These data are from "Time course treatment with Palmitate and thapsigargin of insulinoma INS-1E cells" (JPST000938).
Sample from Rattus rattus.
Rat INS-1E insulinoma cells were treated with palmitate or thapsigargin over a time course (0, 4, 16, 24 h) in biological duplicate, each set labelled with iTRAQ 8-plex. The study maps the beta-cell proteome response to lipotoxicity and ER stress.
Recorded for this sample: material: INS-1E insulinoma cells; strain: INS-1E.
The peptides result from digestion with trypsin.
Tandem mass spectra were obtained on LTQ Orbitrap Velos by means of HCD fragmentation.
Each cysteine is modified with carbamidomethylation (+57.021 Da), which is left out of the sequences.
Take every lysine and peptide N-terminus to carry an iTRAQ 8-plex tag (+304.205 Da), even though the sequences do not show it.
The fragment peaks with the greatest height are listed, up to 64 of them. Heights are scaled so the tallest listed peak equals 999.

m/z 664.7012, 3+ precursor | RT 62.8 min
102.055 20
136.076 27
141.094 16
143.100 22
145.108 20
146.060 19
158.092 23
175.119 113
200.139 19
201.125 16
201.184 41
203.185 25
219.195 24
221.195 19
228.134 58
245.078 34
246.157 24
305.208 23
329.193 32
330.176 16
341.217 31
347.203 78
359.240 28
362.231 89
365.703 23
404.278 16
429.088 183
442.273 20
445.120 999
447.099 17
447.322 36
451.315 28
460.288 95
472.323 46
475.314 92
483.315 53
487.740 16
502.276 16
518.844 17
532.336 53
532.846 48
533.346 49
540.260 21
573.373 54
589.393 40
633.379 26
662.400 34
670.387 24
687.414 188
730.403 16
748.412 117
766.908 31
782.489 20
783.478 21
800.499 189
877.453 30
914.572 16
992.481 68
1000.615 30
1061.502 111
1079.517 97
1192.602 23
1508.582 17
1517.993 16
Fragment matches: 175.119 y1 +R; 246.157 y2 +A; 347.203 y3 +T; 460.288 y4 +L; 573.373 y5 +L; 687.414 y6 +N; 800.499 y7 +L; 1000.615 y9 +SI; 362.231 b1 +G; 475.314 b2 +L; 532.336 b3 +G; 633.379 b4 +T; 748.412 b5 +D; 877.453 b6 +E; 992.481 b7 +D; 1079.517 b8 +S; 1192.602 b9 +I; 158.092 y1-NH3; 329.193 y3-H2O; 330.176 y3-NH3; 442.273 y4-H2O; 670.387 y6-NH3; 782.489 y7-H2O; 783.478 y7-NH3; 730.403 b5-H2O; 1061.502 b8-H2O; 447.322 a2; 200.139 LN-CO internal; 201.125 SI internal; 228.134 LN internal; 245.078 DE internal; 341.217 ILN internal; 102.055 immonium E; 305.208 intact tag
Putative peptide: GLGTDEDSILNLLTAR - near certain
PTMs: only the fixed ones
Formula: C78[13C]7H146N23[15N]O30
Observed mass: 1991.082 Da
Order taken from the database: none